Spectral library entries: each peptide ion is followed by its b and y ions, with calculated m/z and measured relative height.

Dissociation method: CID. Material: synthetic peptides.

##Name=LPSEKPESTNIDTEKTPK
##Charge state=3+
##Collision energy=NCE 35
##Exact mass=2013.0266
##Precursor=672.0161
# m/z, RA, annotation
902.452, 100.0, y_16 2+
730.367, 52.4, y_13 2+
818.425, 47.6, y_7
950.979, 43.1, y_17 2+
602.351, 41.6, y_5
858.936, 31.3, y_15 2+
885.941, 22.3, b_16 2+
794.415, 22.1, y_14 2+
703.398, 20.6, y_6
656.325, 14.6, b_12 2+
617.320, 14.0, y_11 2+
934.468, 13.9, b_17 2+
868.441, 13.0, b_8
835.418, 12.7, b_15 2+
931.509, 11.8, y_8
555.314, 10.4, b_5
598.812, 10.0, b_11 2+
542.269, 9.5, b_10 2+
345.213, 9.1, y_3
781.409, 9.1, b_7
771.370, 9.0, b_14 2+
473.308, 8.4, y_4
244.166, 8.3, y_2
427.219, 6.9, b_4
1083.532, 6.5, b_10
466.258, 6.4, y_8 2+
1045.552, 6.0, y_9
352.203, 5.6, y_6 2+
409.716, 5.4, y_7 2+
523.280, 5.0, y_9 2+
969.489, 4.8, b_9
485.248, 4.4, b_9 2+
1196.616, 4.3, b_11
573.804, 3.8, y_10 2+
434.724, 3.2, b_8 2+
1459.728, 3.0, y_13
211.144, 2.9, b_2
706.849, 2.8, b_13 2+
1311.643, 2.5, b_12
1233.632, 2.0, y_11
298.176, 1.6, b_3
681.841, 1.2, y_12 2+
1541.733, 1.0, b_14
1412.690, 0.9, b_13
1146.600, 0.7, y_10
391.208, 0.5, b_7 2+
278.160, 0.5, b_5 2+
237.158, 0.3, y_4 2+

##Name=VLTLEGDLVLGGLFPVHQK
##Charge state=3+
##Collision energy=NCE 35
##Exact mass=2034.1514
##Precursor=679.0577
# m/z, RA, annotation
912.007, 100.0, y_17 2+
804.941, 31.2, y_15 2+
740.420, 22.0, y_14 2+
861.483, 19.2, y_16 2+
608.352, 15.6, y_5
548.319, 4.1, y_10 2+
968.549, 3.9, y_18 2+
755.420, 3.9, y_6
213.160, 3.0, b_2
711.909, 2.9, y_13 2+
654.395, 2.6, y_12 2+
314.207, 2.5, b_3
556.334, 2.3, b_5
491.777, 2.2, y_9 2+
982.547, 2.0, y_9
613.356, 1.5, b_6
925.525, 1.3, y_8
463.266, 1.3, y_8 2+
378.214, 1.0, y_6 2+
275.171, 1.0, y_2
1095.631, 1.0, y_10
412.230, 0.9, y_3
511.299, 0.9, y_4
427.292, 0.9, b_4
304.679, 0.8, y_5 2+
868.504, 0.7, y_7
434.756, 0.7, y_7 2+
945.030, 0.5, b_18 2+
1167.662, 0.5, b_12
940.535, 0.4, b_9
881.001, 0.4, b_17 2+
1280.746, 0.3, b_13
728.383, 0.3, b_7
841.467, 0.3, b_8
1053.619, 0.2, b_10
1110.641, 0.2, b_11
1427.814, 0.2, b_14
1194.699, 0.1, y_11
256.153, 0.1, y_4 2+

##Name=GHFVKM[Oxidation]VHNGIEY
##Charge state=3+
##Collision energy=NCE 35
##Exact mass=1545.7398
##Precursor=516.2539
# m/z, RA, annotation
618.819, 100.0, b_11 2+
182.081, 45.4, y_1
676.837, 27.5, y_11 2+
441.224, 13.5, b_4
195.088, 12.1, b_2
562.277, 9.5, b_10 2+
342.156, 8.3, b_3
311.124, 7.3, y_2
533.766, 6.8, b_9 2+
603.303, 6.5, y_10 2+
476.745, 5.2, b_8 2+
489.721, 3.8, y_8 2+
481.229, 3.7, y_4
569.319, 3.0, b_5
595.272, 2.6, y_5
553.769, 2.1, y_9 2+
952.482, 1.8, b_8
285.163, 1.7, b_5 2+
408.215, 1.5, b_7 2+
815.423, 1.4, b_7
732.331, 1.2, y_6
424.208, 0.9, y_3
416.203, 0.8, y_7 2+
978.435, 0.8, y_8
716.355, 0.7, b_6
831.400, 0.6, y_7
358.681, 0.4, b_6 2+
171.582, 0.3, b_3 2+
366.669, 0.2, y_6 2+
745.366, 0.1, y_12 2+
1066.525, 0.1, b_9
1106.530, 0.1, y_9
1123.547, 0.1, b_10
221.116, 0.1, b_4 2+

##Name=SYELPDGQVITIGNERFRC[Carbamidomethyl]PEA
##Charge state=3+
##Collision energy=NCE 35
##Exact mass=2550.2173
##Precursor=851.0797
# m/z, RA, annotation
1030.005, 100.0, y_18 2+
1151.068, 17.3, y_20 2+
1086.547, 14.9, y_19 2+
380.145, 5.0, b_3
493.229, 4.4, b_4
981.479, 2.1, y_17 2+
923.965, 1.9, y_16 2+
762.330, 1.7, b_7
831.425, 1.6, y_14 2+
251.103, 1.4, b_2
781.891, 1.4, y_13 2+
618.283, 1.0, y_10 2+
989.457, 0.5, b_9
779.350, 0.5, y_6
895.454, 0.5, y_15 2+
705.309, 0.4, b_6
674.825, 0.4, y_11 2+
1038.529, 0.3, b_18 2+
1102.542, 0.3, b_10
476.181, 0.3, y_4
590.282, 0.2, b_5
1167.071, 0.2, b_20 2+
935.452, 0.2, y_7
890.389, 0.2, b_8
1118.544, 0.1, b_19 2+
589.772, 0.1, y_9 2+
1316.673, 0.1, b_12
960.479, 0.1, b_17 2+
1178.537, 0.1, y_9
632.282, 0.1, y_5
316.150, 0.1, y_3
468.229, 0.1, y_7 2+
1231.592, 0.1, b_21 2+
1203.589, 0.1, b_11
1373.695, 0.1, b_13
1232.600, 0.1, y_21 2+
1235.559, 0.1, y_10
1348.643, 0.1, y_11
390.179, 0.1, y_6 2+
1487.738, 0.1, b_14
1661.843, 0.1, y_14

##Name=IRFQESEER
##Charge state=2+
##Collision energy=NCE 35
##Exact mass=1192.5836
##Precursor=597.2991
# m/z, RA, annotation
890.437, 100.0, b_7
304.162, 64.1, y_2
1019.479, 32.7, b_8
924.406, 32.3, y_7
674.362, 29.5, b_5
520.236, 28.2, y_4
175.119, 9.1, y_1
649.279, 7.9, y_5
761.394, 7.9, b_6
545.319, 7.5, b_4
777.337, 7.0, y_6
270.192, 6.1, b_2
540.757, 3.8, y_8 2+
417.261, 2.2, b_3
433.204, 1.8, y_3
510.243, 1.2, b_8 2+
389.172, 1.0, y_6 2+
381.201, 0.9, b_6 2+
462.707, 0.5, y_7 2+
325.143, 0.3, y_5 2+
273.163, 0.2, b_4 2+
1080.507, 0.2, y_8

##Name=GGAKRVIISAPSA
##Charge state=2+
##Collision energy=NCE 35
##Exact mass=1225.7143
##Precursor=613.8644
# m/z, RA, annotation
953.589, 100.0, b_10
274.140, 54.6, y_3
795.520, 41.3, b_8
682.436, 17.0, b_7
525.825, 16.5, b_11 2+
569.341, 16.1, b_12 2+
569.352, 16.1, b_6
477.298, 11.0, b_10 2+
882.552, 9.4, b_9
345.177, 7.1, y_4
545.293, 5.9, y_6
432.209, 4.5, y_5
398.264, 3.5, b_8 2+
556.843, 2.4, y_11 2+
470.283, 2.4, b_5
585.354, 2.3, y_12 2+
521.324, 2.0, y_10 2+
913.547, 1.9, y_9
341.722, 1.0, b_7 2+
658.377, 1.0, y_7
441.780, 0.9, b_9 2+
177.087, 0.8, y_2
757.445, 0.7, y_8
1041.641, 0.6, y_10
314.182, 0.5, b_4
457.277, 0.5, y_9 2+
186.087, 0.4, b_3
285.180, 0.4, b_6 2+
1050.642, 0.2, b_11
1112.679, 0.1, y_11

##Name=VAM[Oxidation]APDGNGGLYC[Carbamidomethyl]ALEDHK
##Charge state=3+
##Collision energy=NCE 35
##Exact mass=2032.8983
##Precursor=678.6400
# m/z, RA, annotation
823.367, 100.0, y_15 2+
858.886, 29.4, y_16 2+
932.404, 18.2, y_17 2+
318.148, 8.9, b_3
389.185, 7.9, b_4
603.285, 5.9, y_10 2+
717.328, 3.8, y_13 2+
631.795, 3.4, y_11 2+
774.841, 2.7, y_14 2+
872.393, 2.1, y_7
284.172, 1.7, y_2
528.241, 1.5, y_4
486.238, 1.4, b_5
641.325, 1.3, y_5
967.922, 1.2, y_18 2+
829.351, 1.2, b_9
601.265, 1.1, b_6
1035.456, 1.0, y_8
399.199, 1.0, y_3
944.404, 1.0, b_18 2+
518.232, 0.9, y_8 2+
772.329, 0.6, b_8
574.774, 0.5, y_9 2+
658.286, 0.5, b_7
999.456, 0.5, b_11
1162.520, 0.4, b_12
436.700, 0.4, y_7 2+
688.817, 0.4, y_12 2+
1433.648, 0.3, y_13
712.362, 0.3, y_6
1322.550, 0.1, b_13
1148.541, 0.1, y_9
1262.583, 0.1, y_11
1548.675, 0.1, y_14
1393.588, 0.1, b_14
1205.562, 0.1, y_10
200.103, 0.1, y_3 2+
321.166, 0.1, y_5 2+

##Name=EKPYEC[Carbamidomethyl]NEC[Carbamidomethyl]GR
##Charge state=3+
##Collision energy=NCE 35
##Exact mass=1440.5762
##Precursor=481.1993
# m/z, RA, annotation
392.171, 100.0, y_3
592.727, 77.1, y_9 2+
398.147, 60.1, y_6 2+
521.214, 34.5, y_4
635.257, 21.5, y_5
232.140, 19.6, y_2
462.669, 17.0, y_7 2+
525.714, 10.1, b_8 2+
318.132, 10.1, y_5 2+
404.171, 9.6, b_6 2+
261.110, 7.5, y_4 2+
461.192, 6.1, b_7 2+
647.304, 4.5, b_5
196.589, 4.2, y_3 2+
795.287, 4.2, y_6
544.200, 2.1, y_8 2+
324.155, 2.0, b_5 2+
175.119, 1.8, y_1
258.145, 1.0, b_2
807.334, 0.9, b_6
605.729, 0.9, b_9 2+
634.240, 0.8, b_10 2+
656.774, 0.7, y_10 2+
921.377, 0.5, b_7
924.330, 0.4, y_7
355.198, 0.4, b_3
1087.393, 0.1, y_8
1050.420, 0.1, b_8
178.102, 0.1, b_3 2+
259.634, 0.1, b_4 2+

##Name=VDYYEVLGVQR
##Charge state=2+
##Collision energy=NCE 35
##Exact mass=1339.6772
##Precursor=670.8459
# m/z, RA, annotation
459.267, 100.0, y_4
882.424, 56.1, b_7
572.352, 33.1, y_5
769.340, 21.1, b_6
800.462, 17.1, y_7
1038.514, 12.2, b_9
303.178, 11.0, y_2
402.246, 10.5, y_3
963.526, 9.1, y_8
939.446, 9.0, b_8
563.798, 8.3, y_9 2+
541.229, 4.6, b_4
378.166, 4.3, b_3
1166.573, 3.6, b_10
1126.589, 3.1, y_9
215.103, 0.5, b_2
621.312, 0.4, y_10 2+
1241.616, 0.4, y_10
482.267, 0.3, y_8 2+
670.272, 0.1, b_5
336.214, 0.1, y_6 2+

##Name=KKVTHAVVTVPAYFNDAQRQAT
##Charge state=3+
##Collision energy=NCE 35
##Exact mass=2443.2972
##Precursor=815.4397
# m/z, RA, annotation
1063.579, 100.0, b_19 2+
1063.662, 100.0, b_10
532.335, 88.2, b_10 2+
691.328, 69.9, y_12 2+
771.446, 53.6, b_14 2+
985.528, 46.5, b_18 2+
1381.650, 33.6, y_12
1127.608, 30.1, b_20 2+
885.981, 26.3, b_16 2+
789.385, 23.4, y_7
697.911, 22.3, b_13 2+
921.499, 19.9, b_17 2+
482.801, 17.5, b_9 2+
475.262, 17.1, y_4
616.380, 17.0, b_12 2+
903.428, 16.7, y_8
674.358, 16.0, y_6
764.478, 14.8, b_7
1163.127, 14.8, b_21 2+
1050.496, 13.0, y_9
432.277, 9.7, b_8 2+
603.321, 9.7, y_5
580.861, 9.1, b_11 2+
863.546, 8.9, b_8
607.283, 7.1, y_10 2+
964.594, 6.6, b_9
740.863, 6.4, y_13 2+
1213.560, 5.7, y_10
665.409, 5.6, b_6
382.742, 4.4, b_7 2+
1231.752, 4.4, b_12
594.372, 4.3, b_5
791.386, 3.9, y_14 2+
1158.608, 3.9, y_21 2+
828.467, 3.4, b_15 2+
457.313, 3.2, b_4
1094.561, 2.7, y_20 2+
1394.815, 2.4, b_13
356.266, 2.4, b_3
1284.597, 2.0, y_11
452.218, 1.9, y_8 2+
319.161, 1.8, y_3
840.921, 1.7, y_15 2+
1045.027, 1.6, y_19 2+
994.503, 1.2, y_18 2+
302.164, 0.9, y_5 2+
1160.715, 0.9, b_11
1581.766, 0.9, y_14
890.455, 0.7, y_16 2+
395.196, 0.7, y_7 2+
1541.884, 0.7, b_14
1480.718, 0.6, y_13
333.208, 0.6, b_6 2+
257.197, 0.6, b_2
238.135, 0.2, y_4 2+
1680.834, 0.1, y_15
1655.927, 0.1, b_15
1841.991, 0.1, b_17

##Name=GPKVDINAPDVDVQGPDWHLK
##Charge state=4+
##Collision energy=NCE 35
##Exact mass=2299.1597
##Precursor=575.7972
# m/z, RA, annotation
753.373, 100.0, y_13 2+
753.383, 100.0, b_15 2+
398.211, 27.0, y_6 2+
398.222, 27.0, b_8 2+
795.415, 15.9, y_6
795.436, 15.9, b_8
704.846, 12.4, y_12 2+
362.703, 8.9, b_7 2+
788.891, 8.2, y_14 2+
526.263, 6.6, y_14 3+
724.399, 5.8, b_7
610.356, 3.5, b_6
564.278, 3.5, y_15 3+
497.272, 3.4, b_5
647.333, 3.0, y_11 2+
597.799, 3.0, y_10 2+
845.913, 2.6, y_15 2+
611.309, 2.3, b_12 2+
292.171, 1.7, y_4 2+
283.176, 1.7, b_3
426.722, 1.5, y_7 2+
540.285, 0.8, y_9 2+
553.796, 0.7, b_11 2+
305.682, 0.6, b_6 2+
852.436, 0.6, y_7
446.748, 0.6, b_9 2+
490.751, 0.5, y_8 2+
716.036, 0.5, y_19 3+
698.362, 0.4, y_5
660.843, 0.4, b_13 2+
583.335, 0.4, y_4
327.503, 0.4, y_8 3+
382.245, 0.3, b_4
397.256, 0.3, y_3
260.197, 0.3, y_2
431.891, 0.2, y_11 3+
980.495, 0.1, y_8
1079.563, 0.1, y_9
640.315, 0.1, y_17 3+
470.233, 0.1, y_12 3+
349.685, 0.1, y_5 2+
859.423, 0.1, b_17 2+
249.140, 0.1, b_5 2+
199.132, 0.1, y_3 2+
233.459, 0.1, y_5 3+
1194.590, 0.1, y_10
1007.516, 0.1, b_10
1320.679, 0.1, b_13
952.463, 0.1, b_18 2+
195.117, 0.1, y_4 3+
1009.503, 0.1, y_18 2+
892.489, 0.1, b_9

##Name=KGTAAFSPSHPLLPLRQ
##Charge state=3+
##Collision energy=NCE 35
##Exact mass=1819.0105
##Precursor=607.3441
# m/z, RA, annotation
836.535, 100.0, y_7
837.478, 60.8, b_16 2+
513.314, 60.7, y_4
846.465, 52.1, y_16 2+
984.490, 38.9, b_10
626.398, 33.7, y_5
847.431, 30.8, b_9
418.771, 29.8, y_7 2+
654.359, 24.9, b_13 2+
492.749, 23.5, b_10 2+
597.817, 18.9, b_12 2+
731.912, 15.9, y_13 2+
739.482, 13.2, y_6
696.393, 13.1, y_12 2+
579.343, 11.0, y_10 2+
767.430, 9.4, y_14 2+
622.859, 8.5, y_11 2+
760.399, 6.4, b_8
817.954, 5.9, y_15 2+
541.275, 5.8, b_11 2+
487.301, 5.8, y_8 2+
663.346, 4.5, b_7
576.314, 4.2, b_6
759.427, 2.6, b_15 2+
416.262, 2.3, y_3
1157.679, 1.9, y_10
973.594, 1.9, y_8
429.246, 1.7, b_5
358.208, 1.6, b_4
257.161, 1.2, y_4 2+
313.703, 1.2, y_5 2+
186.124, 1.1, b_2
702.885, 0.9, b_14 2+
303.178, 0.9, y_2
530.817, 0.7, y_9 2+
1060.626, 0.7, y_9
287.171, 0.7, b_3
1244.711, 0.6, y_11
370.245, 0.4, y_6 2+
380.703, 0.4, b_8 2+
424.219, 0.4, b_9 2+
332.177, 0.3, b_7 2+
1307.711, 0.2, b_13
1391.779, 0.1, y_12
215.126, 0.1, b_5 2+
1081.542, 0.1, b_11
1194.627, 0.1, b_12
1462.817, 0.1, y_13